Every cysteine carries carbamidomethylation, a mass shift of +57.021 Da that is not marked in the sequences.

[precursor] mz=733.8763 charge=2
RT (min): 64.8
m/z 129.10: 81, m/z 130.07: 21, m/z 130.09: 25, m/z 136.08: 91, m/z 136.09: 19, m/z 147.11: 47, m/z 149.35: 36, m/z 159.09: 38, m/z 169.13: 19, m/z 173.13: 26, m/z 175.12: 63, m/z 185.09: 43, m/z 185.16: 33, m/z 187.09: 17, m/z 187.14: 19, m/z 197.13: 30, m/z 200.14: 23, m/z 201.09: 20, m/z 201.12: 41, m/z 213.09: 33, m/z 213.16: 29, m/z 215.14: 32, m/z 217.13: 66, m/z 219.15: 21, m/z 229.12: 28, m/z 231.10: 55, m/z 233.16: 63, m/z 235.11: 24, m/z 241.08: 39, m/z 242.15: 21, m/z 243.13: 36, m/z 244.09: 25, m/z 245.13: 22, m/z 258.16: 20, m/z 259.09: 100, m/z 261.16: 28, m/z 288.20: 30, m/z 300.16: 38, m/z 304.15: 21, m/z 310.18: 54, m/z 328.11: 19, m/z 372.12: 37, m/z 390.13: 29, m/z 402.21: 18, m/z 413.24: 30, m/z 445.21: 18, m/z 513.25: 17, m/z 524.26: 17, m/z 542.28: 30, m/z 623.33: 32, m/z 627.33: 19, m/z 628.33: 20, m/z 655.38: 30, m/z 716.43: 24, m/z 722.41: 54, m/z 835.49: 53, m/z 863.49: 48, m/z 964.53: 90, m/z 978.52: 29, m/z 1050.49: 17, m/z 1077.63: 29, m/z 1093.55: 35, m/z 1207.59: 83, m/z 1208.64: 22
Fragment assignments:
y1 +K: 147.11
y2 +Y: 310.18
y5 +Q(deam)AI: 623.33
y6 +V: 722.41
y7 +I: 835.49
y8 +E: 964.53
b2 +EE: 259.09
b3 +M: 390.13
y1-18: 129.10
y1-17: 130.09
b2-18: 241.08
b3-18: 372.12
a2: 231.10
internal VQ(deam)A: 300.16
Imm-Y: 136.08
Likeliest peptide: EEMLEIVQ(deam)AIYK, 95%
Mods: deamidation on Q8 | Intensity explained: 36% | Cleavages seen: 8 of 11 | Stretches of unproven order: Q8-I10

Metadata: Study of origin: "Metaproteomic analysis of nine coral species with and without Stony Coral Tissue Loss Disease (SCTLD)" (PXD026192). Recorded for this sample: organism: Dichocoenia stokesii; material: coral nubbin (tissue with skeleton). Cleavage enzyme: trypsin. Mass spectrometer used: Orbitrap Fusion Lumos.